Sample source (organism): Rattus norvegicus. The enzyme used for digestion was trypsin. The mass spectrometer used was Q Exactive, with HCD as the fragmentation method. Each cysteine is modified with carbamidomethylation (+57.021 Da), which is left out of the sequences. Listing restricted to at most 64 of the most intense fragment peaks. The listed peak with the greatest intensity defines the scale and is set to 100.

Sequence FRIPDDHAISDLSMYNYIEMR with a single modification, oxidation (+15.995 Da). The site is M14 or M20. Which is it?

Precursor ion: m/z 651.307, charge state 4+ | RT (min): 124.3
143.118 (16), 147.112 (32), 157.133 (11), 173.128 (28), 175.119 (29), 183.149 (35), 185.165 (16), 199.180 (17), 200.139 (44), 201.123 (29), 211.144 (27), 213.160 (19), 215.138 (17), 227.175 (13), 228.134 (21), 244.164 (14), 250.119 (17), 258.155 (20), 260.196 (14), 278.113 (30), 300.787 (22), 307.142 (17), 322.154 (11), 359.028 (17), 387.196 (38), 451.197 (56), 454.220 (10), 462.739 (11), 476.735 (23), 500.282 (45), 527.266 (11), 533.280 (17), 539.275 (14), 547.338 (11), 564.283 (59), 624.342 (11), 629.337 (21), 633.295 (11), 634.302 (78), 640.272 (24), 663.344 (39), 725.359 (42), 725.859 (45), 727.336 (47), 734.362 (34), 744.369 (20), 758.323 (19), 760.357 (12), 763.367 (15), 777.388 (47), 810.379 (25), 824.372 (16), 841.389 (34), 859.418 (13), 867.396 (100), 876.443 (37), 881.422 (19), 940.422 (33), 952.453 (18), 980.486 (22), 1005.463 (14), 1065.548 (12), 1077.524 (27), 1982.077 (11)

The modification sits at M20, so the peptide is FRIPDDHAISDLSMYNYIEM[Oxidation]R. y3 at 451.197, y4 at 564.283 and y6 at 841.389 can be explained by M20 but not by M14.

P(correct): 0.99
Fragment ions: 634.302 b11^2, 564.283 y4, 451.197 y3, 727.336 y5, 777.388 y6-64, 500.282 y4-64, 725.859 b13-17^2, 725.359 b13-18^2, 663.344 y5-64, 387.196 y3-64, 734.362 b13^2, 841.389 y6, 175.119 y1, 476.735 b8^2, 629.337 b5, 258.155 y2-64, 744.369 b6, 881.422 b7, 952.453 b8, 533.280 b9^2, 824.372 y6-17, 1065.548 b9, 322.154 y2
Probable co-eluting peptide: NLDKEYLPIGGLADFCK [z=3] - 147.112 y1, 228.134 b2, 307.142 y2, 640.272 y5, 810.379 y7, 867.396 y8, 876.443 b7, 980.486 y9